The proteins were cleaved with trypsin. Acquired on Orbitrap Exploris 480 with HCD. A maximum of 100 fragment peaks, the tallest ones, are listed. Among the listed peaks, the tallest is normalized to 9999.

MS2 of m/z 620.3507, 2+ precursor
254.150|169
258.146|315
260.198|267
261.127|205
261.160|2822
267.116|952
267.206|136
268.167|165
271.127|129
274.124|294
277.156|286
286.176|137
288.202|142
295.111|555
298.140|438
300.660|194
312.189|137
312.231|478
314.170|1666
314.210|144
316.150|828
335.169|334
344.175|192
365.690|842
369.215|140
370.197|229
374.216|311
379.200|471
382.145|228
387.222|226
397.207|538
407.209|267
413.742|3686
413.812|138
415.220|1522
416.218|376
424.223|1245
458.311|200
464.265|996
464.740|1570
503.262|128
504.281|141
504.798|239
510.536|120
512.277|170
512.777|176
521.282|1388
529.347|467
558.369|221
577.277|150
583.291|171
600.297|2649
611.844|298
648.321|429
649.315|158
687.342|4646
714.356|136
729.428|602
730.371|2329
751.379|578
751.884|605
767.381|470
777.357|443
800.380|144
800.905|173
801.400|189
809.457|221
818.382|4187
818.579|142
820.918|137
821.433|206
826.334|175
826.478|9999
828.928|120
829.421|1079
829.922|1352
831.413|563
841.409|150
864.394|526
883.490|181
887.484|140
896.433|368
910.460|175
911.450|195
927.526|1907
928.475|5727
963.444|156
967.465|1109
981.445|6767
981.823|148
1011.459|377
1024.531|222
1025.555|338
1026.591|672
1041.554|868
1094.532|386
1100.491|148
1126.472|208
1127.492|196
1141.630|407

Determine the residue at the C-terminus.
R (arginine).

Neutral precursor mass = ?
That works out to 1238.687 Da: (m/z − 1.00728) × 2.

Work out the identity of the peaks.
504.281 (y4), 730.371 (y6), 365.690 (y6(2+)), 831.413 (y7), 416.218 (y7(2+)), 928.475 (y8), 464.740 (y8(2+)), 1041.554 (y9), 521.282 (y9(2+)), 312.231 (b3), 407.209 (y7-H2O(2+)), 910.460 (y8-H2O), 911.450 (y8-NH3), 1024.531 (y9-NH3), 512.277 (y9-H2O(2+)), 512.777 (y9-NH3(2+)), 611.844 (precursor-NH3(2+))

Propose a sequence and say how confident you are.
VVLPTPETVER
Probability: 0.99
Apparently also in the isolation window: FLYMSPEQAR [z=2] - 261.160 (b2), 374.216 (y3), 424.223 (b3), 687.342 (y6), 818.382 (y7), 981.445 (y8), 1094.532 (y9)